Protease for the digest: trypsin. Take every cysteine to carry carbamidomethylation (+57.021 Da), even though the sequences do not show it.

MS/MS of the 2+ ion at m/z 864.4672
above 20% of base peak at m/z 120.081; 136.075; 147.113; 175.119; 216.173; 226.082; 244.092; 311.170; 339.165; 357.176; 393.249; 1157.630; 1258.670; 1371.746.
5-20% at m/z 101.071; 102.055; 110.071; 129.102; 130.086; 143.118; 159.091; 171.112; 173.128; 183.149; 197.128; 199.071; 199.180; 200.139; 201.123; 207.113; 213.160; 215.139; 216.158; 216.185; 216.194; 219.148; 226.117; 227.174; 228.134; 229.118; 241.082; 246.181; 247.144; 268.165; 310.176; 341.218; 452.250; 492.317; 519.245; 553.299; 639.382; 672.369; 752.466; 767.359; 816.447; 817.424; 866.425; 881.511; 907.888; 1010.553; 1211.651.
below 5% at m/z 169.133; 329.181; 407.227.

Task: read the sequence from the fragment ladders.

A precursor at m/z 864.4672 with charge 2+ means a neutral mass of 1726.920 Da.

Here is the y series, read from the C-terminus and starting from water plus a proton (19.018):
y1 147.113: +128.095 = K
y2 246.181: +99.068 = V
y3 393.249: +147.068 = F
y4 492.317: +99.068 = V
y5 639.382: +147.065 = F
y6 752.466: +113.084 = L/I
y7 881.511: +129.045 = E
y8 1010.553: +129.042 = E
y9 1157.630: +147.077 = F
y10 1258.670: +101.040 = T
y11 1371.746: +113.076 = L/I
MH+ - last y ion: 356.18 = unidentified residues

b ladder from the N-terminus, baseline proton = 1.007:
b2 244.092: +243.085 = perhaps D + Q, or E + N, or G + W (order unknown)
b3 357.176: +113.084 = L/I

Putting the steps together: <243.085>LLTFEELFVFVK. This is not a full sequence. Mass does not tell L from I, so L stands for either.

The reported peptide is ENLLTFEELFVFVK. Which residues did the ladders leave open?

EN accounts for the 243.085 gap (calc. 243.086).
Calculated mass 1726.918 Da; observed 1726.920 Da.

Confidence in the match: 99%
Identified fragments: 102.055 = a1, 120.081 = imm F, 129.102 = y1-H2O, 130.086 = y1-NH3, 147.113 = y1, 197.128 = internal-LT-H2O, 199.180 = internal-LL-CO, 200.139 = internal-NL-CO, 215.139 = internal-LT, 219.148 = internal-FV-CO, 226.082 = b2-H2O, 227.174 = internal-LL, 228.134 = internal-NL, 244.092 = b2, 246.181 = y2, 247.144 = internal-FV, 329.181 = a3, 339.165 = b3-H2O, 341.218 = internal-NLL, 357.176 = b3, 393.249 = y3, 452.250 = b4-H2O, 492.317 = y4, 519.245 = internal-FEEL, 553.299 = b5-H2O, 639.382 = y5, 752.466 = y6, 881.511 = y7, 1010.553 = y8, 1157.630 = y9, 1258.670 = y10, 1371.746 = y11